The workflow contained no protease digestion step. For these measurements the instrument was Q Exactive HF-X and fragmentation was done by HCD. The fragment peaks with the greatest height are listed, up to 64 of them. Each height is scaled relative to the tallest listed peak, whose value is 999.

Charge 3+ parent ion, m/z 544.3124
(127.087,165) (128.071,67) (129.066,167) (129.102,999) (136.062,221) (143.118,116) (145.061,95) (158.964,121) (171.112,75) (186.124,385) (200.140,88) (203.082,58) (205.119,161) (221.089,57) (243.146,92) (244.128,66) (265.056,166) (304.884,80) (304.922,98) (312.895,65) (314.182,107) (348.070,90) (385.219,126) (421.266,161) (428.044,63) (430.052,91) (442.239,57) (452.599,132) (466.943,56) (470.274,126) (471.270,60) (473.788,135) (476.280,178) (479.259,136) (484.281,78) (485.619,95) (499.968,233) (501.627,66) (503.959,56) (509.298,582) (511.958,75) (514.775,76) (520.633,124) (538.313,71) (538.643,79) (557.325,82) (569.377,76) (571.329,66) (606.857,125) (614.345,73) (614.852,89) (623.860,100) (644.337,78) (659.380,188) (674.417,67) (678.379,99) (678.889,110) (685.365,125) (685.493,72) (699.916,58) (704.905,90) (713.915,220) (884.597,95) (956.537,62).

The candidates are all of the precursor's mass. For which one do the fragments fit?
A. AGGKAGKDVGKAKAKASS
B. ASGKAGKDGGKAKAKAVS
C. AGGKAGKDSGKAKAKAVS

It's C: AGGKAGKDSGKAKAKAVS. In terms of matched b and y ions, the counts are 8 for A, 7 for B and 15 for C.

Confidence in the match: very high
Matched peaks: b2 129.066, y2 205.119, int GGK 243.146, b4 314.182, b5 385.219, y9-H2O^2 421.266, b6 442.239, y10^2 473.788, b11^2 479.259, y16^3 501.627, b12^2 514.775, y17^3 520.633, precursor-H2O^3 538.313, precursor-NH3^3 538.643, b14^2 614.345, y13-H2O^2 614.852, y13^2 623.860, y14^2 659.380, y7 674.417, b15^2 678.379, b8 685.365, b16-H2O^2 704.905, b16^2 713.915